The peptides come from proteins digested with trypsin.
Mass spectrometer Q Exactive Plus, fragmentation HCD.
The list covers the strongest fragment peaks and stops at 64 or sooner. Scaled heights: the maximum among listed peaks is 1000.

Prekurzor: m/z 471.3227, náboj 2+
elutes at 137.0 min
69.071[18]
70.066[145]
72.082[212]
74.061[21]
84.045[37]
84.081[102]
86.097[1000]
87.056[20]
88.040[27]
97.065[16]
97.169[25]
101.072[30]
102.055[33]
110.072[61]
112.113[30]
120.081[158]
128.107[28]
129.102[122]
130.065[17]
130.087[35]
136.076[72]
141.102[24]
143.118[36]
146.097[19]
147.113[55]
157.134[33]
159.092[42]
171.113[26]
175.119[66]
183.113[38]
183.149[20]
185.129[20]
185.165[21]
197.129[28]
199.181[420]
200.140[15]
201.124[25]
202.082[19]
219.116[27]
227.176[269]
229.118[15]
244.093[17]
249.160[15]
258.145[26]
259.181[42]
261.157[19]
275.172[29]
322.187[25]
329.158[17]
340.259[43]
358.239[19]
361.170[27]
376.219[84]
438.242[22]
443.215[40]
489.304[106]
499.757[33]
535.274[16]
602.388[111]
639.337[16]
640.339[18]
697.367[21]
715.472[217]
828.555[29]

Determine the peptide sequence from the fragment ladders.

The precursor has m/z 471.3227 and charge 2+, which gives a neutral mass of 940.631 Da.

y ladder (C-terminus first), start = water + proton (19.018):
y1 147.113: +128.095 = K
y2 275.172: +128.059 = Q
y3 376.219: +101.047 = T
y4 489.304: +113.085 = L/I
y5 602.388: +113.084 = L/I
y6 715.472: +113.084 = L/I
y7 828.555: +113.083 = L/I
MH+ minus the last y ion: 113.08 = L/I

b series (read from the N-terminus; start 1.007, a proton):
b2 227.176: +226.169 = possibly L/I + L/I
b3 340.259: +113.083 = L/I

matched_peptide = LLIILTQK; calculated_mass = 940.632 Da. Telling L from I takes more than these masses.

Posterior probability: 0.99
Peak assignments: 74.061 (immonium T); 84.045 (immonium Q-NH3); 84.081 (immonium K-NH3); 86.097 (immonium L/I); 101.072 (immonium Q); 129.102 (y(1)-H2O); 130.087 (y(1)-NH3); 147.113 (y(1)); 199.181 (a(2)); 227.176 (b(2)); 258.145 (y(2)-NH3); 275.172 (y(2)); 340.259 (b(3)); 358.239 (y(6)(2+)); 376.219 (y(3)); 489.304 (y(4)); 602.388 (y(5)); 715.472 (y(6)); 828.555 (y(7))